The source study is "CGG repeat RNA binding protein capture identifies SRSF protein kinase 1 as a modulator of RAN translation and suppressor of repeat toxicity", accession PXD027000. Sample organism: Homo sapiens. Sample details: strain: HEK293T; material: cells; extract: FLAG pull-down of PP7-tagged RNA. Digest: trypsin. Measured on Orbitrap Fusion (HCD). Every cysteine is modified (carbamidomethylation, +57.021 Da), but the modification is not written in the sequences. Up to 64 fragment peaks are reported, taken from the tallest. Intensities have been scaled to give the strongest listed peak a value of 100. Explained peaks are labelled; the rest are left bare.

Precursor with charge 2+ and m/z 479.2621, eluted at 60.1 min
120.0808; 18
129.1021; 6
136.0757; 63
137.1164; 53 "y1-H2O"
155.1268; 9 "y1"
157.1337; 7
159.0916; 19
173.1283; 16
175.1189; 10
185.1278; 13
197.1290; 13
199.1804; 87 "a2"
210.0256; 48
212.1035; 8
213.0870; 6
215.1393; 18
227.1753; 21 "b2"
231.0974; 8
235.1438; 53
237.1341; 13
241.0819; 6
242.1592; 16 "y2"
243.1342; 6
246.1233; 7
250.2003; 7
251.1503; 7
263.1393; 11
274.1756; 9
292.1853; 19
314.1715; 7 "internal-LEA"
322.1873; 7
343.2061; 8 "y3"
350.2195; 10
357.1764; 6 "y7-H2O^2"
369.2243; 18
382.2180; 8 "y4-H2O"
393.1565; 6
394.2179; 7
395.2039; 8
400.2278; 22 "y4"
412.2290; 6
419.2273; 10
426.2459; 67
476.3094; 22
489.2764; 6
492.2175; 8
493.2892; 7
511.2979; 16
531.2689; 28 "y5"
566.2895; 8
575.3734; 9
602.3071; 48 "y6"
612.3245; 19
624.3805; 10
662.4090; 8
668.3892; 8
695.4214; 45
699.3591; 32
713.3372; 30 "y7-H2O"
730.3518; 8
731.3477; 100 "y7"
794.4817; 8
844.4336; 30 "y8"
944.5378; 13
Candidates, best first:
1) LLEAMGTSK(+8.01) (confidence 0.99)
Calculated mass: 956.5092 Da | Precursor mass error: +0.4 ppm | Explained intensity: 38% | Cleavages seen: 8 of 8 | Protein: Protein FAM32A (FAM32A, Q9Y421) | Location: 37-45 | Protein's organism: Homo sapiens | Measured neutral mass: 956.510 Da